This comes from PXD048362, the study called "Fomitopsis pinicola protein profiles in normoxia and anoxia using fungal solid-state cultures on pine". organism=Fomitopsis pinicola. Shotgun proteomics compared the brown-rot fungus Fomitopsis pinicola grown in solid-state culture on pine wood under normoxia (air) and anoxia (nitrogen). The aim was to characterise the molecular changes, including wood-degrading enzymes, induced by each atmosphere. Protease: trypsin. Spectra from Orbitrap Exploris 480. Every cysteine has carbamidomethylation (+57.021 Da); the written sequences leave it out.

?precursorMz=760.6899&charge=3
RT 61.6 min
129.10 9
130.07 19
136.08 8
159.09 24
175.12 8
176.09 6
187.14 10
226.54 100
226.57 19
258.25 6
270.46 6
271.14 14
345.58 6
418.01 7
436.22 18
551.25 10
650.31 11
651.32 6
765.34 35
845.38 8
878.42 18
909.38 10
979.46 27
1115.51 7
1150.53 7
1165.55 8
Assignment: LGTYDGHNGTVWTIDVDSSSR
ID confidence: 90%
Other possibilities: n/a
Formula: C97H146N28O36
Theoretical neutral mass: 2279.0455 Da
Mass error: +1.1 ppm
Matched intensity: 43%
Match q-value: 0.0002
Protein match: Eukaryotic translation initiation factor 3 subunit I (TIF34, S8EPW0)
Position in protein: 53-73
Residues the ladder does not order: L1-V11
Identified fragments: 175.12 y1 | 436.22 y4 | 551.25 y5 | 650.31 y6 | 765.34 y7 | 878.42 y8 | 979.46 y9 | 1165.55 y10 | 1115.51 b11 | 136.08 immonium Y | 159.09 immonium W